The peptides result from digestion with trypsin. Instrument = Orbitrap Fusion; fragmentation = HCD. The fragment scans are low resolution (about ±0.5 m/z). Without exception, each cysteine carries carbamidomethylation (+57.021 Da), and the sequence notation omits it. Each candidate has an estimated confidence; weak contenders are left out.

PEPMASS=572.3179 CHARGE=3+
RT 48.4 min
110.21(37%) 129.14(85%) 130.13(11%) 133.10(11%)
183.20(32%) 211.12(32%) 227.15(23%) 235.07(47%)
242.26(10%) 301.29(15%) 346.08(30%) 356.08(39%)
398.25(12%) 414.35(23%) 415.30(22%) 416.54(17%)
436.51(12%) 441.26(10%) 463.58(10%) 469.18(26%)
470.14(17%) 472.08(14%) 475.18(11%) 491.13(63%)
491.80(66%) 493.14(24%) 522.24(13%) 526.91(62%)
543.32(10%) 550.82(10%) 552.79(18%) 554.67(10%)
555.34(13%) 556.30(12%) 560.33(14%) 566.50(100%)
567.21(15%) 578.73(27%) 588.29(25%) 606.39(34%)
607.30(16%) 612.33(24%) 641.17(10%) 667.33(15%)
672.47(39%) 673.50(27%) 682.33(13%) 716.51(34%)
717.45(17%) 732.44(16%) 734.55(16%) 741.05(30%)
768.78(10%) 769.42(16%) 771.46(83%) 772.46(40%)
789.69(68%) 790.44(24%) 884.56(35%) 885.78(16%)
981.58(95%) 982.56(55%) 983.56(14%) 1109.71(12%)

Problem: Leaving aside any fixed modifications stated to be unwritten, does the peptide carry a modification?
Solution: Nope.

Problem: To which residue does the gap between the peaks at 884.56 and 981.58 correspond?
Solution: The spacing comes out at 97.02. That corresponds to proline (P), residue mass 97.05.

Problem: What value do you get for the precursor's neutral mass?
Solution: Subtract 1.00728 from the m/z and multiply the result by 3: 1713.932 Da.

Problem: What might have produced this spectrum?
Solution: HPEELKPLVEELGPK
Match confidence: 99%

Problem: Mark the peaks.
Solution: y3 301.29, y4 414.35, y5 543.32, y6 672.47, y7 771.46, y8 884.56, y9 981.58, y9++ 491.13, y10 1109.71, y10++ 555.34, y11++ 612.33, y13++ 741.05, y14++ 789.69, y14+++ 526.91, b2 235.07, b4 493.14, b5 606.39, b6 734.55, b9++ 522.24, y1-H2O 129.14, y2-NH3 227.15, b4-H2O 475.18, b5-H2O 588.29, p-H2O+++ 566.50, imm. H 110.21, b5 M+1 607.30, y7 M+1 772.46, y9 M+1 982.56

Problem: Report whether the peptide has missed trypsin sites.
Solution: None present.

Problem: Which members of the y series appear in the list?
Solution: y3, y4, y5, y6, y7, y8, y9, y10, y11, y13 and y14.

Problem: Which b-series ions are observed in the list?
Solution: b2, b4, b5, b6 and b9.

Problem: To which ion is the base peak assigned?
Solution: Ion: p-H2O+++. m/z: 566.50. Corresponds to the whole peptide after loss of water.